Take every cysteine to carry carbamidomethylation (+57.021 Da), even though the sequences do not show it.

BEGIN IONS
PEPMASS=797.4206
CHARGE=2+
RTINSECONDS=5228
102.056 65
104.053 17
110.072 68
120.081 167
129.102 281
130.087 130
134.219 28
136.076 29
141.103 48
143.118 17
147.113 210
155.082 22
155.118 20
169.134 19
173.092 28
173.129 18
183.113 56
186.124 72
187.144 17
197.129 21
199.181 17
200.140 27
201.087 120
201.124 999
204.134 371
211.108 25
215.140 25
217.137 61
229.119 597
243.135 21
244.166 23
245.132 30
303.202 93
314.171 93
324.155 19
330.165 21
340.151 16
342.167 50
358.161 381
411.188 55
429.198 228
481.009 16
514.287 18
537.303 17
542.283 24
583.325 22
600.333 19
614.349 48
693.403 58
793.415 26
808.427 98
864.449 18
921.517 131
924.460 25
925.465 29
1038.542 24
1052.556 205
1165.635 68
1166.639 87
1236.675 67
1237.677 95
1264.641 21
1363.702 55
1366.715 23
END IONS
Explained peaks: [(147.11, "y1"), (204.13, "y2"), (303.20, "y3"), (537.30, "y5"), (693.40, "y6"), (808.43, "y7"), (921.52, "y8"), (1052.56, "y9"), (1165.64, "y10"), (583.33, "y10²⁺"), (1236.68, "y11"), (229.12, "b2"), (358.16, "b3"), (429.20, "b4"), (542.28, "b5"), (129.10, "y1-H2O"), (130.09, "y1-NH3"), (186.12, "y2-H2O"), (211.11, "b2-H2O"), (340.15, "b3-H2O"), (411.19, "b4-H2O"), (201.12, "a2"), (330.17, "a3"), (514.29, "a5"), (173.09, "internal-EA-CO"), (201.09, "internal-EA"), (215.14, "internal-LE-CO"), (217.14, "internal-LM-CO"), (243.14, "internal-LE"), (245.13, "internal-LM"), (314.17, "internal-LEA"), (102.06, "Imm-E"), (104.05, "Imm-M"), (120.08, "Imm-F"), (1166.64, "y10+i"), (1237.68, "y11+i")]
Candidates:
  DLEALMLDRSFVGK: confident
Mods: none | Chemical formula: C70H116N18O22S | Error: +2.1 ppm | Explained intensity: 86% | Protein match: Phosphoglucomutase-1 (Pgm1, Q9D0F9) | Organism: Mus musculus | Neutral mass: 1592.827 Da

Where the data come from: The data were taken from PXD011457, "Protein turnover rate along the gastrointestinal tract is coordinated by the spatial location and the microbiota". The sample comes from Mus musculus. Experimental condition: fraction: SAX fraction pH 3. The digesting enzyme was trypsin. Ion dissociation was performed by HCD.